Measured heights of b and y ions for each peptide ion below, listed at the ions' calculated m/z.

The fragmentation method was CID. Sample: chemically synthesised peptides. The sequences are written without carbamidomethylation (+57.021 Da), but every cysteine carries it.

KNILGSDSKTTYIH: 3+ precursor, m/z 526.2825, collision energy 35
<peaks>
156.077;11 <y1>
216.616;6 <y3(2+)>
243.145;2 <b2>
269.161;4 <y2>
317.663;3 <y5(2+)>
356.229;4 <b3>
381.711;4 <y6(2+)>
408.217;1 <b8(2+)>
425.227;86 <y7(2+)>
432.224;5 <y3>
469.313;9 <b4>
472.264;2 <b9(2+)>
482.740;2 <y8(2+)>
533.272;7 <y4>
554.767;15 <y10(2+)>
573.312;3 <b11(2+)>
611.309;32 <y11(2+)>
613.367;4 <b6>
634.320;32 <y5>
654.843;3 <b12(2+)>
667.851;32 <y12(2+)>
711.385;45 <b13(2+)>
724.873;100 <y13(2+)>
728.394;57 <b7>
762.414;1 <y6>
815.426;8 <b8>
849.446;2 <y7>
943.521;4 <b9>
1108.527;4 <y10>
1221.611;1 <y11>
</peaks>

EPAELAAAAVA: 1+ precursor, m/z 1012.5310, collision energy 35
<peaks>
611.304;2 <b6>
682.341;4 <b7>
753.378;13 <b8>
824.415;48 <b9>
923.483;100 <b10>
</peaks>

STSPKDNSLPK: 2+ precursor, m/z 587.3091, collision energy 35
<peaks>
189.087;2 <b2>
244.166;66 <y2>
357.250;3 <y3>
401.227;12 <y7(2+)>
444.282;2 <y4>
449.753;90 <y8(2+)>
493.269;100 <y9(2+)>
514.256;1 <b10(2+)>
543.793;7 <y10(2+)>
558.325;27 <y5>
616.294;15 <b6>
673.352;19 <y6>
730.337;2 <b7>
801.446;8 <y7>
817.369;5 <b8>
898.499;50 <y8>
930.453;44 <b9>
985.531;12 <y9>
</peaks>

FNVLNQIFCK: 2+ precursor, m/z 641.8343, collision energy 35
<peaks>
262.119;53 <b2>
307.143;21 <y2>
361.187;48 <b3>
454.212;60 <y3>
461.744;1 <y7(2+)>
474.271;16 <b4>
511.279;6 <y8(2+)>
567.296;30 <y4>
568.300;15 <y9(2+)>
588.314;9 <b5>
695.354;20 <y5>
716.373;9 <b6>
809.397;100 <y6>
829.457;22 <b7>
922.482;90 <y7>
976.525;12 <b8>
1021.550;47 <y8>
1135.593;3 <y9>
1136.556;13 <b9>
</peaks>

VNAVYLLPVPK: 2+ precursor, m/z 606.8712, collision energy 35
<peaks>
214.119;13 <b2>
244.166;18 <y2>
285.156;31 <b3>
343.234;1 <y3>
384.224;23 <b4>
440.287;46 <y4>
547.287;12 <b5>
553.371;36 <y5>
557.337;1 <y10(2+)>
660.372;18 <b6>
666.455;33 <y6>
773.456;28 <b7>
829.518;100 <y7>
870.508;2 <b8>
928.587;21 <y8>
969.577;23 <b9>
999.624;19 <y9>
1113.667;1 <y10>
</peaks>

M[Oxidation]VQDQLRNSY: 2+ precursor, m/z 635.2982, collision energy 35
<peaks>
182.081;5 <y1>
247.111;5 <b2>
269.113;21 <y2>
375.170;5 <b3>
383.156;3 <y3>
444.224;3 <b7(2+)>
490.197;5 <b4>
501.245;14 <b8(2+)>
539.257;17 <y4>
544.761;100 <b9(2+)>
561.781;5 <y9(2+)>
618.255;11 <b5>
652.341;7 <y5>
731.339;10 <b6>
780.400;4 <y6>
887.440;19 <b7>
895.427;8 <y7>
1001.483;42 <b8>
1023.485;12 <y8>
1088.515;27 <b9>
</peaks>